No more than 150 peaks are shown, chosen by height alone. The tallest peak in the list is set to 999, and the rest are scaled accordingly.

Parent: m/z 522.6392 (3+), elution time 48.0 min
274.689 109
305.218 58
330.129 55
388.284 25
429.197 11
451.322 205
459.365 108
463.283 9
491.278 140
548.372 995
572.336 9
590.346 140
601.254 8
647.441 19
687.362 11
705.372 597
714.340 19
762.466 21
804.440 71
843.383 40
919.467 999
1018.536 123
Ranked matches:
1. [TMTpro]-GEVDVDVPK[TMTpro] | near certain, 99%
Formula: C57[13C]14H118N12[15N]4O22
Precursor mass error: +0.0 ppm
From protein: Neuroblast differentiation-associated protein AHNAK (AHNAK, Q09666)
Protein's organism: Homo sapiens
Peak annotations: 451.322 is y1 | 548.372 is y2 | 274.689 is y2(2+) | 647.441 is y3 | 762.466 is y4 | 491.278 is b2 | 590.346 is b3 | 705.372 is b4 | 804.440 is b5 | 919.467 is b6 | 1018.536 is b7 | 572.336 is b3-H2O | 687.362 is b4-H2O | 463.283 is a2 | 330.129 is int. DVD | 429.197 is int. VDVD

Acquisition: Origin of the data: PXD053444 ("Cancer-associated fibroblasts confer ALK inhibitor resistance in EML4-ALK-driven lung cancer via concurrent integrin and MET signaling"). The origin of the sample is Homo sapiens. The sample: run type: fraction series; extract: whole proteome (no phospho-enrichment); tmt channels: vehicle (DMSO) or ALK inhibitor (AL1), monoculture or coculture with fibroblasts, 4 replicates each; fraction: 08. Digestion enzyme: trypsin. Acquired on Q Exactive.